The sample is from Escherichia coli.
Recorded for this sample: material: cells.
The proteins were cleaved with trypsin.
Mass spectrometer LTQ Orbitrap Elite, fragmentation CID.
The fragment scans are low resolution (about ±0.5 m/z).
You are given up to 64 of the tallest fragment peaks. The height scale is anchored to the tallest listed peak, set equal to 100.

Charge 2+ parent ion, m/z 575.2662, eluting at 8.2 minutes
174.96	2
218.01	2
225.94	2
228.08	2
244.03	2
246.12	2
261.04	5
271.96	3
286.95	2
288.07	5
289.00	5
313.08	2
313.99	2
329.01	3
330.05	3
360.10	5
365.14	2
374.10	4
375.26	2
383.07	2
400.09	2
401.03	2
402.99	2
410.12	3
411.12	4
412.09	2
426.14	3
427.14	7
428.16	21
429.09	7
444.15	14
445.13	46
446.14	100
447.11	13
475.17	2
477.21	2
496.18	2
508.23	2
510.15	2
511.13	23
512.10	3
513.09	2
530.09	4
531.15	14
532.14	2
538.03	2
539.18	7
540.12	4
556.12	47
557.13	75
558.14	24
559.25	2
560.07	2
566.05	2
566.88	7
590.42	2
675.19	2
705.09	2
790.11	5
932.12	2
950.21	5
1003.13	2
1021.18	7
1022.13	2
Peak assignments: 218.01 (y2), 289.00 (y3), 360.10 (y4), 475.17 (y5), 705.09 (y7), 410.12 (y8^2), 950.21 (y9), 1021.18 (y10), 511.13 (y10^2), 445.13 (b4), 790.11 (b7), 271.96 (y3-NH3), 427.14 (b4-H2O), 428.16 (b4-NH3), 429.09 (b4-NH3 isotope), 1022.13 (y10 isotope)
Candidates, best first: {"KAMNDDDAAAK": 0.99}
Mods: none
Explained intensity: 27%
Backbone bonds with an ion: 8 of 10
Species: Escherichia coli
Neutral mass: 1148.518 Da
Stretches of unproven order: A10-K11